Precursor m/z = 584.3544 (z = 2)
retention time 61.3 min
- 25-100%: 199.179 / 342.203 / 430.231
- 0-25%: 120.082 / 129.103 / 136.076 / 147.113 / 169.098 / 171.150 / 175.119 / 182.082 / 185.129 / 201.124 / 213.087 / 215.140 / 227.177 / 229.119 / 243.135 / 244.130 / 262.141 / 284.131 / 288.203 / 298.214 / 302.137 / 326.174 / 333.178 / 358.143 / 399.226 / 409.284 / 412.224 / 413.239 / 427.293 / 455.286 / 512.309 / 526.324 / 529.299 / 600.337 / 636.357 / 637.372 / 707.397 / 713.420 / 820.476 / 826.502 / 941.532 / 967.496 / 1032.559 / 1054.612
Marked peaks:
  147.113 y1 +K
  262.141 y2 +D
  333.178 y3 +A
  430.231 y4 +P
  529.299 y5 +V
  600.337 y6 +A
  713.420 y7 +L
  826.502 y8 +I
  941.532 y9 +D
  1054.612 y10 +L
  227.177 b2 +LL
  342.203 b3 +D
  455.286 b4 +I
  129.103 y1-H2O
  244.130 y2-H2O
  412.224 y4-H2O
  199.179 a2
  427.293 a4
  169.098 internal PA
  185.129 internal LA
  201.124 internal LD-CO
  229.119 internal LD
  298.214 internal ILA
  413.239 internal DILA
Proposed sequence: LLDILAVPADK
Confidence: secure, 99%
Modified residues: none
Intensity explained: 87%
Bond coverage: 10 of 10
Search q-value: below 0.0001
Source protein: Methionine--tRNA ligase (metG, Q57DD3)
Neutral mass: 1166.694 Da
Residues whose order the peaks leave open: none

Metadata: The biological material was derived from Brucella abortus. Conditions of this sample: strain: 104-M; material: cells. Enzymatic digestion was performed using trypsin. The experiment used Q Exactive as its mass spectrometer.